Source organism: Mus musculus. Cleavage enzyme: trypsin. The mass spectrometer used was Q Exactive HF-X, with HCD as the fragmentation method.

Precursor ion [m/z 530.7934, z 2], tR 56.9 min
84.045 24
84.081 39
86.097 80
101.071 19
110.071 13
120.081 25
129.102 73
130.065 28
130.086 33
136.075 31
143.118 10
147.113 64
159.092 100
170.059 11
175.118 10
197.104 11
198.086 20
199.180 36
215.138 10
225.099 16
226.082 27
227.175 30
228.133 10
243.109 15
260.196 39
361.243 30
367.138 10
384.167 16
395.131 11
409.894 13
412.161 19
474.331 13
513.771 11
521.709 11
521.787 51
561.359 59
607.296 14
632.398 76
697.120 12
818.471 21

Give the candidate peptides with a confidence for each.
QNWASLTLK
Chance of being right: 0.99

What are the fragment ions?
- y1, 147.113
- y2, 260.196
- y3, 361.243
- y4, 474.331
- y5, 561.359
- y6, 632.398
- y7, 818.471
- b2, 243.109
- y1-H2O, 129.102
- y1-NH3, 130.086
- b2-H2O, 225.099
- b2-NH3, 226.082
- b3-NH3, 412.161
- a1, 101.071
- prec-H2O^2, 521.787
- LT internal, 215.138
- immonium Q-NH3, 84.045
- immonium K-NH3, 84.081
- immonium L/I, 86.097
- immonium W, 159.092

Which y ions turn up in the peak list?
y1, y2, y3, y4, y5, y6 and y7.